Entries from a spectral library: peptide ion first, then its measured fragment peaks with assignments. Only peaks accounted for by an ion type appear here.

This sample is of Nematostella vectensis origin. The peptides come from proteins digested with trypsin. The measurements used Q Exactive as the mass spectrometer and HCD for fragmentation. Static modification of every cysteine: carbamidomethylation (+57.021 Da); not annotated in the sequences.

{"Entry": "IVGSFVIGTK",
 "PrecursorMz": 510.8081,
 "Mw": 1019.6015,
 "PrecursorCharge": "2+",
 "peak_mz": [72.081,74.061,84.081,86.097,120.081,129.102,130.086,141.065,147.113,159.077,185.165,213.160,248.161,270.181,274.118,292.128,305.182,391.198,418.266,504.284,517.336,664.402,751.434,790.453,808.455,907.526],
 "intensity": [233,14,29,1000,78,54,16,15,37,42,709,173,16,16,25,33,108,62,89,16,34,25,19,33,343,67],
 "label": ["imm V","imm T","imm K-17","imm L/I","imm F","y1-18","y1-17","int(GT-18)","y1","int(GT)","a2","b2","y2","b3","int(GSF-18)","int(GSF)","y3","int(VGSF)","y4","b5","y5","y6","y7","y8-18","y8","y9"]}
How sure: 0.99

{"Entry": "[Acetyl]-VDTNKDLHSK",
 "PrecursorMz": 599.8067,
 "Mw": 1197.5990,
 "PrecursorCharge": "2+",
 "peak_mz": [84.081,86.097,110.072,114.092,129.102,130.087,142.086,147.113,189.086,216.134,217.083,234.145,251.150,257.112,371.205,462.747,463.241,471.753,483.239,484.292,520.264,520.759,526.754,529.267,590.803,687.334,715.320,727.410,823.438,828.404,841.452,924.493,937.471,942.494,965.466,1040.508,1057.521],
 "intensity": [448,211,695,894,859,102,694,400,187,214,83,1000,165,249,260,87,65,404,191,394,199,237,215,531,682,66,305,216,69,83,190,64,95,87,207,70,243],
 "label": ["imm K-17","imm L/I","imm H","a1","y1-18","y1-17","b1","y1","int(DT-28)","y2-18","int(DT)","y2","int(LH)","b2","y3","y8-18^2","y8-17^2","y8^2","b8^2","y4","y9-18^2","y9-17^2","b9^2","y9^2","precursor-18^2","a6","b6","y6","y7-18","b7","y7","y8-18","a8","y8","b8","y9-17","y9"]}
How sure: 0.99

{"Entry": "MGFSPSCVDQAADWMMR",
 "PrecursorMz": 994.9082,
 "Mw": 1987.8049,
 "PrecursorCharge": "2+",
 "peak_mz": [175.119,185.092,189.070,205.097,207.114,235.108,248.068,274.120,292.129,306.159,327.114,336.138,345.123,395.175,405.161,423.169,437.200,444.191,559.220,623.278,738.307,774.825,783.824,809.348,827.344,880.378,991.411,1008.439,1106.437,1123.468,1222.538,1469.602,1566.651],
 "intensity": [228,93,262,50,61,197,50,69,189,232,89,353,181,102,99,202,252,68,257,787,378,57,903,479,240,530,177,463,65,926,371,261,1000],
 "label": ["y1","int(SP)","b2","int(GF)","int(FS-28)","int(FS)","int(SC)","int(GFS-18)","int(GFS)","y2","int(PSC-18)","b3","int(PSC)","a4","b4-18","b4","y3","int(PSCV)","int(PSCVD)","y4","y5","y13-18^2","y13^2","y6","y14^2","y7","y8-17","y8","y9-17","y9","y10","y12","y13"]}
How sure: 0.99

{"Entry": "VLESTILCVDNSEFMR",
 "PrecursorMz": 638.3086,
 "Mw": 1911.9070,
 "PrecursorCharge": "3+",
 "peak_mz": [133.043,175.119,185.165,187.145,197.128,213.160,215.104,215.140,232.111,243.134,260.106,274.123,306.159,375.133,453.227,512.271,582.271,625.354,643.366,669.302,766.328,783.343,881.345,898.369,980.424,997.438,1157.475,1270.558],
 "intensity": [418,424,649,143,85,430,79,71,319,154,171,184,91,156,439,190,309,313,167,343,161,544,276,1000,69,523,444,80],
 "label": ["imm C(cam)","y1","a2","int(TI-28)","int(TI-18)","b2","int(VD)","int(TI)","int(CV-28)","int(LE)","int(CV)","int(LC)","y2","int(CVD)","y3","b5-18","y4","b6-18","b6","y5","y6-17","y6","y7-17","y7","y8-17","y8","y9","y10"]}
How sure: 0.99

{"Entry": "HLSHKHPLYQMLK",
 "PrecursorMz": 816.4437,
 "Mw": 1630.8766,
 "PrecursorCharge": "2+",
 "peak_mz": [129.102,130.086,136.076,147.113,197.102,223.155,225.098,251.150,266.161,292.129,320.169,338.181,353.191,373.188,391.239,475.244,502.266,519.295,603.333,621.329,633.302,682.358,686.849,691.375,722.387,743.392,747.910,795.450,807.437,892.496,1029.553,1113.606,1157.634,1294.722,1381.749],
 "intensity": [266,74,67,230,66,773,220,1000,98,87,77,118,62,66,184,83,270,114,273,229,60,115,387,129,573,245,82,78,119,728,356,65,77,91,320],
 "label": ["y1-18","y1-17","imm Y","y1","int(SH-28)","a2","int(SH)","b2","int(HK)","int(YQ)","b3-18","b3","int(SHK)","int(QML)","y3","b4","y4-17","y4","b5","b10^2","int(PLYQM)","y5","b11^2","y11^2","b6-18","b12^2","y12^2","y6","precursor-18^2","y7","y8","b9","y9","y10","y11"]}
How sure: 0.99

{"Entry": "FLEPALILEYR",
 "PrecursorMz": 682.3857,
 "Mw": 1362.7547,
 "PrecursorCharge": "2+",
 "peak_mz": [102.055,120.081,136.075,141.102,169.097,175.119,199.181,215.139,227.176,233.165,243.133,261.159,282.181,338.182,390.203,395.265,467.225,487.787,562.301,580.309,675.384,693.393,806.477,877.513,974.566,1085.603,1103.612],
 "intensity": [41,629,32,83,184,77,26,88,21,1000,70,602,126,190,62,55,71,131,87,236,93,214,135,101,771,37,136],
 "label": ["imm E","imm F","imm Y","int(PA-28)","int(PA)","y1","int(LI-28)","int(LE-28)","int(LI)","a2","int(LE)","b2","int(PAL)","y2","b3","int(PALI)","y3","y8^2","y4-18","y4","y5-18","y5","y6","y7","y8","y9-18","y9"]}
How sure: 0.99